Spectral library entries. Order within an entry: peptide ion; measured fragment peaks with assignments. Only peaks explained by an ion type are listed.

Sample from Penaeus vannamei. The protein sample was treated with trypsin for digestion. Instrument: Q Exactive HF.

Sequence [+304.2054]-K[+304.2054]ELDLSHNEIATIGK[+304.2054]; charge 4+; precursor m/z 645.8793
> 102.055  6 [imm. E]
> 110.071  56 [imm. H]
> 244.093  13 [NE internal]
> 357.176  5 [NEI internal]
> 369.254  9 [b1++]
> 433.775  6 [b2++]
> 451.314  26 [y1+]
> 477.948  11 [b7+++]
> 508.334  58 [y2+]
> 515.962  52 [b8+++]
> 547.831  21 [b4++]
> 558.977  100 [b9+++]
> 596.670  16 [b10+++]
> 604.371  9 [b5++]
> 621.426  14 [y3+]
> 638.884  11 [b6-H2O++]
> 647.890  21 [b6++]
> 716.422  8 [b7++]
> 722.467  22 [y4+]
> 773.441  7 [b8++]
> 793.503  23 [y5+]
> 837.962  10 [b9++]
Est. probability: 99%

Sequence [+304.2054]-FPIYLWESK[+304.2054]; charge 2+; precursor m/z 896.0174
> 102.056  11 [imm. E]
> 136.076  37 [imm. Y]
> 159.092  20 [imm. W]
> 305.209  45 [intact tag]
> 424.285  28 [a1+]
> 451.318  62 [y1+]
> 452.277  100 [b1+]
> 538.348  25 [y2+]
> 667.388  11 [y3+]
> 853.473  15 [y4+]
> 966.554  9 [y5+]
> 1129.605  10 [y6+]
> 1339.754  34 [y8+]
Est. probability: 99%

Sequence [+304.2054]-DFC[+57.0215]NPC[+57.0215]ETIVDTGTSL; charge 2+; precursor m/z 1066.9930
> 159.077  8 [TG internal]
> 171.077  9 [TS-H2O internal]
> 187.144  4 [TI-CO internal]
> 189.087  11 [TS internal]
> 201.124  7 [y2-H2O+]
> 215.139  6 [TI internal]
> 217.082  13 [DT internal]
> 219.134  17 [y2+]
> 242.114  6 [TGT-H2O internal]
> 258.090  6 [PC[+57.0215] internal]
> 260.125  7 [TGT internal]
> 316.149  5 [VDT internal]
> 320.182  5 [y3+]
> 359.192  11 [y4-H2O+]
> 375.152  8 [DTGT internal]
> 387.133  14 [PC[+57.0215]E internal]
> 420.234  34 [b1+]
> 460.242  8 [y5-H2O+]
> 488.181  10 [PC[+57.0215]ET internal]
> 567.303  14 [b2+]
> 575.268  7 [y6-H2O+]
> 699.338  6 [a3+]
> 727.333  21 [b3+]
> 813.384  5 [a4+]
> 841.376  100 [b4+]
> 938.429  6 [b5+]
> 1098.459  12 [b6+]
> 1227.501  18 [b7+]
> 1310.542  22 [b8-H2O+]
> 1328.554  20 [b8+]
> 1423.619  7 [b9-H2O+]
> 1441.637  12 [b9+]
> 1540.704  8 [b10+]
> 1655.740  4 [b11+]
Est. probability: 99%

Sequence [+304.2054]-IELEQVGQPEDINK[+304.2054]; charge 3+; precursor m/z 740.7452
> 101.071  15 [imm. Q]
> 102.055  17 [imm. E]
> 342.127  30 [PED internal]
> 418.290  100 [b1+]
> 451.313  46 [y1+]
> 510.284  19 [y6++]
> 547.335  32 [b2+]
> 565.358  36 [y2+]
> 660.424  24 [b3+]
> 678.438  14 [y3+]
> 789.460  38 [b4+]
> 793.471  16 [y4+]
> 917.515  43 [b5+]
> 1019.564  38 [y6+]
> 1073.613  16 [b7+]
> 1201.662  12 [b8+]
Est. probability: 99%